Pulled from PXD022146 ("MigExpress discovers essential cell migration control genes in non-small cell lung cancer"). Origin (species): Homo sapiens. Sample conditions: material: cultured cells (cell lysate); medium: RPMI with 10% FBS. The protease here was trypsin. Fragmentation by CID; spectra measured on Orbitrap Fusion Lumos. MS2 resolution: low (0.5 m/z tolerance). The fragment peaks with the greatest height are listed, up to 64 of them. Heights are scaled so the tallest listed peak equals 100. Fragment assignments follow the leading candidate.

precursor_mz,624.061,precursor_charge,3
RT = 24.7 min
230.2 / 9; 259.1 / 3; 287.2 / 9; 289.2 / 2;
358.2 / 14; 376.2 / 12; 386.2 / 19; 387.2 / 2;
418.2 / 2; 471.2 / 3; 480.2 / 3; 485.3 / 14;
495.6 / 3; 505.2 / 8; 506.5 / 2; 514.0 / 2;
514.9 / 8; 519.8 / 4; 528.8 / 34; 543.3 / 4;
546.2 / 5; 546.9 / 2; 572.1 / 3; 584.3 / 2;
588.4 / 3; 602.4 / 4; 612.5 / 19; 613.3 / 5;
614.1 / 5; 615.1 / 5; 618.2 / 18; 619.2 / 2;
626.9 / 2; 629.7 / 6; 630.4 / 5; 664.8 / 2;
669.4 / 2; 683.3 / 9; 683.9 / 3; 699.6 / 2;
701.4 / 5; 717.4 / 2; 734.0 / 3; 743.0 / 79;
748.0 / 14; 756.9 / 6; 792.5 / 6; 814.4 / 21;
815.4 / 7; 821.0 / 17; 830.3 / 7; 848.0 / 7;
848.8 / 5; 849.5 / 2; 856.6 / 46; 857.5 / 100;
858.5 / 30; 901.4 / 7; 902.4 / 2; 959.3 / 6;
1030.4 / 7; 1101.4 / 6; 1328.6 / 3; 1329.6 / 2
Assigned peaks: 376.2: y1; 505.2: y2; 717.4: y4; 814.4: y5; 901.4: y6; 630.4: y7^2; 743.0: y9^2; 792.5: y10^2; 287.2: b1; 386.2: b2; 485.3: b5^2; 528.8: b6^2; 626.9: b8^2; 683.3: b9^2; 748.0: b10^2; 734.0: y9-H2O^2; 519.8: b6-H2O^2; 259.1: a1; 358.2: a2 or y1-H2O; 387.2: b2 13C; 815.4: y5 13C; 902.4: y6 13C
Sequence: (+229.16)-GVPEK(+229.16)SPVLEK(+229.16)
ID confidence: confident
Formula: C77[13C]12H151N16[15N]3O23; Share of listed intensity explained: 43%; Backbone bonds with an ion: 9 of 10; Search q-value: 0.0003; Protein match: Ladinin-1 (LAD1, O00515)